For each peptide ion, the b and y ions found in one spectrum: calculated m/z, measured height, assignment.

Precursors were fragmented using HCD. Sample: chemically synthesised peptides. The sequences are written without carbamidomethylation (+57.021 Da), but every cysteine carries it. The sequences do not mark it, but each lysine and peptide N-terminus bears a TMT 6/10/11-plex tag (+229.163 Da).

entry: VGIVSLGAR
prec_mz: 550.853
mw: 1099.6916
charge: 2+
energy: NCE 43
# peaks
"175.119","100" [y1]
"246.156","7" [y2]
"303.178","13" [y3]
"329.239","35" [b1]
"386.260","56" [b2]
"416.262","12" [y4]
"499.344","85" [b3]
"503.294","18" [y5]
"598.413","59" [b4]
"602.362","19" [y6]
"685.445","68" [b5]
"715.446","7" [y7]
"772.468","59" [y8]
"798.529","8" [b6]
"855.550","24" [b7]

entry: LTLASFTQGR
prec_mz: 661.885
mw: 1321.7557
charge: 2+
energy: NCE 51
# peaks
"175.119","77" [y1]
"232.140","22" [y2]
"343.254","86" [b1]
"360.199","14" [y3]
"444.302","100" [b2]
"461.247","12" [y4]
"557.386","81" [b3]
"608.315","4" [y5]
"628.423","73" [b4]
"695.347","6" [y6]
"715.455","32" [b5]
"766.384","8" [y7]
"879.468","4" [y8]
"980.516","4" [y9]

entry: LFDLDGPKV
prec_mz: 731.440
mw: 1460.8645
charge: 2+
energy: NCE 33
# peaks
"343.254","50" [b1]
"490.323","13" [b2]
"572.397","10" [y3]
"605.350","47" [b3]
"629.418","100" [y4]
"672.900","3" [b8 2+]
"718.434","6" [b4]
"744.445","9" [y5]
"833.461","41" [b5]
"857.529","14" [y6]
"890.482","3" [b6]
"972.556","3" [y7]
"1119.625","4" [y8]

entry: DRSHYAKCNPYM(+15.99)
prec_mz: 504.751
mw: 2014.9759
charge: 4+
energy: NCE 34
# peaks
"166.053","15" [y1]
"320.501","1" [b6 3+]
"329.117","2" [y2]
"345.197","1" [b1]
"363.198","4" [b4 2+]
"426.169","3" [y3]
"439.587","7" [b7 3+]
"444.730","2" [b5 2+]
"492.931","8" [b8 3+]
"530.945","100" [b9 3+]
"563.296","12" [b10 3+]
"617.651","6" [b11 3+]
"795.914","1" [b9 2+]

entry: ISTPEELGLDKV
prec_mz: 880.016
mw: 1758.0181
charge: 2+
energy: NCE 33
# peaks
"343.254","60" [b1]
"430.286","37" [b2]
"475.344","100" [y2]
"531.334","70" [b3]
"590.371","16" [y3]
"614.853","3" [y9 2+]
"703.455","7" [y4]
"757.429","12" [b5]
"760.477","28" [y5]
"821.477","27" [b11 2+]
"873.561","20" [y6]
"886.472","23" [b6]
"999.556","11" [b7]
"1002.603","9" [y7]
"1056.578","5" [b8]
"1131.646","3" [y8]
"1169.661","5" [b9]
"1228.699","51" [y9]
"1284.688","34" [b10]
"1329.746","9" [y10]
"1416.778","28" [y11]

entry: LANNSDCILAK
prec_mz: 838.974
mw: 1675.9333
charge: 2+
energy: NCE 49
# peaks
"343.254","100" [b1]
"376.276","40" [y1]
"414.291","42" [b2]
"447.313","29" [y2]
"528.334","33" [b3]
"560.397","16" [y3]
"642.377","15" [b4]
"673.481","5" [y4]
"729.409","3" [b5]
"844.436","32" [b6]
"1004.467","7" [b7]

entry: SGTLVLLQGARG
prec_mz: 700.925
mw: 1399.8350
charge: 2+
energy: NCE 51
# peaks
"232.140","6" [y2]
"303.178","5" [y3]
"317.202","15" [b1]
"360.199","10" [y4]
"374.224","18" [b2]
"475.271","86" [b3]
"488.258","6" [y5]
"588.355","100" [b4]
"601.342","6" [y6]
"687.424","50" [b5]
"714.426","3" [y7]
"800.508","11" [b6]
"813.494","2" [y8]
"913.592","1" [b7]
"926.578","1" [y9]